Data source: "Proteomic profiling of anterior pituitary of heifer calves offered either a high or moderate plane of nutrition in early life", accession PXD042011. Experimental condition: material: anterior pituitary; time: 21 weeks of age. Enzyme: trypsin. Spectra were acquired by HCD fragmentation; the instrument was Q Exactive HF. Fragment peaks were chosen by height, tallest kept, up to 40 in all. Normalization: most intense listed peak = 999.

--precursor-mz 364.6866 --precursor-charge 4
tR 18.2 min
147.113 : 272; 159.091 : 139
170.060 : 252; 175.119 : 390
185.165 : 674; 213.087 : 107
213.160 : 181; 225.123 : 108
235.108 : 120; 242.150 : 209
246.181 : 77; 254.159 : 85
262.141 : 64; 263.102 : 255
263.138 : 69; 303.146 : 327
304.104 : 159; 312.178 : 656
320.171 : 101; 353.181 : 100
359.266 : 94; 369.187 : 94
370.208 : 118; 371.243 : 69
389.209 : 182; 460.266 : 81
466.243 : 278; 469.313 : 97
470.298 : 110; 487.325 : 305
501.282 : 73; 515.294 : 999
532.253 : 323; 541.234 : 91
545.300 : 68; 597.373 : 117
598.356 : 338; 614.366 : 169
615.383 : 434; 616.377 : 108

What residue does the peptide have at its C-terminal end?
Arginine, R.

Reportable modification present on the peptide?
No, none.

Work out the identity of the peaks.
ion	m/z
y1	175.119
b2-NH3	303.146
y2	312.178
b2	320.171
int(RPD)	369.187
y6 2+	389.209
int(PRPD)	466.243
b4	532.253

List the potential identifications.
YRPDFPRPDHR (prob. 99%)